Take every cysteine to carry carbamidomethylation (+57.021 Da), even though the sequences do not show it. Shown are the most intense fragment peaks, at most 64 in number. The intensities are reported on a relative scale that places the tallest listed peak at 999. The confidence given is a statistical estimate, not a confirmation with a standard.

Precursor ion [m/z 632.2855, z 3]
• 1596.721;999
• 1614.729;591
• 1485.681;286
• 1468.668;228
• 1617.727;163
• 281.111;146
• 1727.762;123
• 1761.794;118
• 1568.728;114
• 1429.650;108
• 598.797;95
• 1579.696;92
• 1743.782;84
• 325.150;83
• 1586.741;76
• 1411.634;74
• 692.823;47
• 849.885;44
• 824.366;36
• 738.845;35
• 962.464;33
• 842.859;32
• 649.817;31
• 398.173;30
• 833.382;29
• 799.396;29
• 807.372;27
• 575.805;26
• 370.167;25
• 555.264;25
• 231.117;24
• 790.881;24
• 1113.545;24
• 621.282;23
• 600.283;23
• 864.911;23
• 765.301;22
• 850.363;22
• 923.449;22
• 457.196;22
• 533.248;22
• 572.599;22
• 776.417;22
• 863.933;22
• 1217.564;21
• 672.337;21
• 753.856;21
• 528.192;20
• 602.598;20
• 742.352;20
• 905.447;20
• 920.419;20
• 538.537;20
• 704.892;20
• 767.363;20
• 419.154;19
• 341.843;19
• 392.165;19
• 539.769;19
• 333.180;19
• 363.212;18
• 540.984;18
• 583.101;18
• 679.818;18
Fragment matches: -
Candidate: no reliable match
Measured neutral mass: 1893.835 Da

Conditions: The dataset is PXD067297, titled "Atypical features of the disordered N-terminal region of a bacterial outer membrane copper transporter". Sample organism: Caulobacter vibrioides NA1000. The peptides come from proteins digested with trypsin. MS instrument: timsTOF Pro.